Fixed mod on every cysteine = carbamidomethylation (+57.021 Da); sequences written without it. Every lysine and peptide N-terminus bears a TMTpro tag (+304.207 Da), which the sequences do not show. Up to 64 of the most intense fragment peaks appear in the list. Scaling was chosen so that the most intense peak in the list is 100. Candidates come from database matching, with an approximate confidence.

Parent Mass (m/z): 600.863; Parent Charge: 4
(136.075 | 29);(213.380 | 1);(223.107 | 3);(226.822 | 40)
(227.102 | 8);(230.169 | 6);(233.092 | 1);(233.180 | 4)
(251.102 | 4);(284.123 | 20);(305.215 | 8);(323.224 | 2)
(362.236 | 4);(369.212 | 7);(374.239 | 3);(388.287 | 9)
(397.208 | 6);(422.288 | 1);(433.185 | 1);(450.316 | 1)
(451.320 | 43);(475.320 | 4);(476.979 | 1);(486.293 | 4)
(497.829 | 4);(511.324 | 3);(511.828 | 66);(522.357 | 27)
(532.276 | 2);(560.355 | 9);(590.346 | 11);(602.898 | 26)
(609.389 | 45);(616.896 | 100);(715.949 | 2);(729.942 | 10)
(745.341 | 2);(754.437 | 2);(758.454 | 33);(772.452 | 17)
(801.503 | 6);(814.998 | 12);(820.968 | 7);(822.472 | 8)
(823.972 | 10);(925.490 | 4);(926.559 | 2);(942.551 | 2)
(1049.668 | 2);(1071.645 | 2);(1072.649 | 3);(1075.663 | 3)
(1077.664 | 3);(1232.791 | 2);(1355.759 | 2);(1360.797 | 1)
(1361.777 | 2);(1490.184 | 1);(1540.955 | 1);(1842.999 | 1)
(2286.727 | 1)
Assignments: 451.320 (y1+), 522.357 (y2+), 609.389 (y3+), 772.452 (y4+), 942.551 (y6+), 362.236 (b1+), 475.320 (b2+), 590.346 (b3+), 511.828 (b4++), 560.355 (b5++), 1232.791 (b6+), 616.896 (b6++), 729.942 (b8++), 758.454 (b9++), 814.998 (b10++), 754.437 (y4-H2O+), 223.107 (int. YS-CO), 227.102 (int. PE), 233.092 (int. YS-H2O), 251.102 (int. YS), 284.123 (int. PEG), 397.208 (int. IPEG), 136.075 (immonium Y), 305.215 (cleaved tag)
Candidate sequences:
1) GIDKPIPEGLYSAK (very high, 99%)
Molecular formula: C92[13C]21H185N19[15N]6O30; Calculated monoisotopic mass: 2399.4246 Da; Explained intensity: 72%; Cleavages seen: 12 of 13; Neutral mass: 2399.423 Da; Residues the ladder does not order: P7-E8

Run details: Protein cleavage by trypsin. Acquisition was done on Orbitrap Fusion Lumos.